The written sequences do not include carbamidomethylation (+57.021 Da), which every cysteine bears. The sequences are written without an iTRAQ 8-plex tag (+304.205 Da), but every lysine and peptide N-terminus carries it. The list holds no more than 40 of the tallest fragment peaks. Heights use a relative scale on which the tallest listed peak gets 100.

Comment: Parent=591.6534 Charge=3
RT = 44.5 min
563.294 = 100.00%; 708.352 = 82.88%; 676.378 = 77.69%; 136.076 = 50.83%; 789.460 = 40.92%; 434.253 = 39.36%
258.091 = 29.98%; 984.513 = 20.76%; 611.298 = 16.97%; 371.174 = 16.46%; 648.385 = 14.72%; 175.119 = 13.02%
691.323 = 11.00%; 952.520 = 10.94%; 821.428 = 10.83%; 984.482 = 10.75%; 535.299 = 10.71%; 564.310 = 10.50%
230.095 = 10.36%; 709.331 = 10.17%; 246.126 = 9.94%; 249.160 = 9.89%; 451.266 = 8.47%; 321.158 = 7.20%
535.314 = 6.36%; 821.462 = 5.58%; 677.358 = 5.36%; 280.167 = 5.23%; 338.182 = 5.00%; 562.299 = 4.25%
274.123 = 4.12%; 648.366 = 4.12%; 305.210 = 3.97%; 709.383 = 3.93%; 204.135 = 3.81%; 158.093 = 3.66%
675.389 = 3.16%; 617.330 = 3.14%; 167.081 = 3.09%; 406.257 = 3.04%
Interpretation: EEIIYLPCIYR (very high)
Modifications: only the fixed ones; Calculated mass: 1771.9485 Da; Matched intensity: 84%; Bonds covered: 10 of 10; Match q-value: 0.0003; Neutral mass: 1771.938 Da
Explained peaks: b2+ 563.294, y5+ 708.352, b3+ 676.378, imm(Y) 136.076, b4+ 789.460, b1+ 434.253, PC internal 258.091, y4+ 611.298, LPC internal 371.174, a3+ 648.385, y1+ 175.119, y5-NH3+ 691.323, b5+ 952.520, y6+ 821.428, y7+ 984.482, a2+ 535.299, PC-CO internal 230.095, y3+ 451.266, y2-NH3+ 321.158, y2+ 338.182, whole tag 305.210, y1-NH3+ 158.093, a1+ 406.257

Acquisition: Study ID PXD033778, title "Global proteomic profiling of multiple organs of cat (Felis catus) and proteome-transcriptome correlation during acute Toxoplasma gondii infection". The sample was obtained from Felis catus. The proteins underwent trypsin digestion. MS used: TripleTOF 5600.